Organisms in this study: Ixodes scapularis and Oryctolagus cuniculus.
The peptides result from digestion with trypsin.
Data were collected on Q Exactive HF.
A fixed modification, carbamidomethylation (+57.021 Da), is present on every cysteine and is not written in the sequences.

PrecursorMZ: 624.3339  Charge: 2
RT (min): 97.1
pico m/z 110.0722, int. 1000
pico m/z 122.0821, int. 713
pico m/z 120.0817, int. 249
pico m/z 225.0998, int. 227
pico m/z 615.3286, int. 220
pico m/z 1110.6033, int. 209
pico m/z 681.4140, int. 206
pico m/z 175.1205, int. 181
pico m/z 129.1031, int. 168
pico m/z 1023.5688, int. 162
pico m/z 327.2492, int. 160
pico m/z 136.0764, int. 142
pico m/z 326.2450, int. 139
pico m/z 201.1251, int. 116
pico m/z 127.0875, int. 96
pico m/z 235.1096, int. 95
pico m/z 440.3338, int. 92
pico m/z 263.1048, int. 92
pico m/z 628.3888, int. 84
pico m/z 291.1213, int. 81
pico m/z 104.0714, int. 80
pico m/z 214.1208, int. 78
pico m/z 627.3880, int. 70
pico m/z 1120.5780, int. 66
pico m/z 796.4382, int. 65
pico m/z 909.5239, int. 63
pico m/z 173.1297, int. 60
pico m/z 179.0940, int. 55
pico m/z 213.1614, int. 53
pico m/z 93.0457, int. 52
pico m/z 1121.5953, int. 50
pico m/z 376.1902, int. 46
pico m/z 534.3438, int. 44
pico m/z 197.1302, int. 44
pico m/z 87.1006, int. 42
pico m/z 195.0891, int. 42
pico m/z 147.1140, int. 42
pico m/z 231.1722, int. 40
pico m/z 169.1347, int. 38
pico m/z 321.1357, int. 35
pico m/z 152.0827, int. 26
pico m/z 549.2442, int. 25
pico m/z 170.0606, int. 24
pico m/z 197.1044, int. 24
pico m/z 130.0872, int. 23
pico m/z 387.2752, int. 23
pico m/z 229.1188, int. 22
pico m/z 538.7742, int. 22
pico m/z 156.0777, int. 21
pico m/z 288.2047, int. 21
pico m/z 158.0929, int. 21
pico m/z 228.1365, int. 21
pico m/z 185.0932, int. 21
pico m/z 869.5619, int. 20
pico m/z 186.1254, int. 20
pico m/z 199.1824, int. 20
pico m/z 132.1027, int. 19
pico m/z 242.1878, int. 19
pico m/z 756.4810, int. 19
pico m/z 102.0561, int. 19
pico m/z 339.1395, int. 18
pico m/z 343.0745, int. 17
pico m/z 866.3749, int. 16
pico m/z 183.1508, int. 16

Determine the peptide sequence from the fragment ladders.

The precursor ion at m/z 624.3339 carries charge 2+, so its neutral mass is 1246.653 Da.

y ladder as read from the C-terminus, with water plus a proton (19.018) as the base:
y1 175.1205: +156.1027 = R
y2 288.2047: +113.0842 = L/I
y3 387.2752: +99.0705 = V
y4 534.3438: +147.0686 = F
y5 681.4140: +147.0702 = F
y6 796.4382: +115.0242 = D
y7 909.5239: +113.0857 = L/I
y8 1023.5688: +114.0449 = N
y9 1110.6033: +87.0345 = S
Intact peptide (MH+) less the final y ion: 137.06 = H

The b series is read from the N-terminus and starts from a proton (1.007):
b2 225.0998: +224.0925 = a gap consistent with H + S
b3 339.1395: +114.0397 = N

The assignment is HSNLDFFVIR, and calculation gives its mass as 1246.646 Da. Note that the steps do not separate L from I.

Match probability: 99%
Assigned peaks: 110.07 = imm H, 120.08 = imm F, 158.09 = y1-NH3, 175.12 = y1, 197.10 = a2, 201.13 = int. LD-CO, 213.16 = int. VI, 225.10 = b2, 228.14 = int. NL, 229.12 = int. LD, 235.11 = int. DF-CO, 263.10 = int. DF, 288.20 = y2, 321.14 = b3-H2O, 339.14 = b3, 376.19 = int. LDF, 387.28 = y3, 534.34 = y4, 549.24 = b5-H2O, 615.33 = p-H2O 2+, 681.41 = y5, 796.44 = y6, 909.52 = y7, 1023.57 = y8, 1110.60 = y9